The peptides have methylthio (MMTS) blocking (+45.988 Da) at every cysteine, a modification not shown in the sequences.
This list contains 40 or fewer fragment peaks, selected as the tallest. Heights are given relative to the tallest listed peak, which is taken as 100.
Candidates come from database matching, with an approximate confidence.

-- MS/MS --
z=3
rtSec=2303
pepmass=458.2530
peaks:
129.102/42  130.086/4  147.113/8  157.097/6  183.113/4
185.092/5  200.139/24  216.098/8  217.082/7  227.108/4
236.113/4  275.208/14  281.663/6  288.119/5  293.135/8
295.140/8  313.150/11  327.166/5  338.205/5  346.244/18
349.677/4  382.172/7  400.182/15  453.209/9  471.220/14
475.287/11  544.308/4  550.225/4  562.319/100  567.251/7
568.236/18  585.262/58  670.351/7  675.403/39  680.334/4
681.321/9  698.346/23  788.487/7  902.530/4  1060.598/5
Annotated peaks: 147.113 [y1]; 275.208 [y2]; 346.244 [y3]; 475.287 [y4]; 562.319 [y5]; 281.663 [y5 2+]; 675.403 [y6]; 338.205 [y6 2+]; 788.487 [y7]; 902.530 [y8]; 1060.598 [y10]; 185.092 [b2]; 313.150 [b3]; 400.182 [b4]; 471.220 [b5]; 585.262 [b6]; 698.346 [b7]; 129.102 [y1-H2O]; 130.086 [y1-NH3]; 544.308 [y5-H2O]; 295.140 [b3-H2O]; 382.172 [b4-H2O]; 453.209 [b5-H2O]; 567.251 [b6-H2O]; 568.236 [b6-NH3]; 680.334 [b7-H2O]; 681.321 [b7-NH3]; 157.097 [a2]; 670.351 [a7]; 200.139 [internal AK]; 216.098 [internal SQ]; 217.082 [internal SE]; 288.119 [internal SEA]
Matches: {"PSQSANLLSEAKK": 0.99}
PTMs: none | Elemental formula: C58H101N17O21 | Calculated mass: 1371.7358 Da | Matched intensity: 94% | Specificity: one end was not made by the enzyme

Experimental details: Digestion of the proteins employed trypsin. Method used for fragmentation: HCD.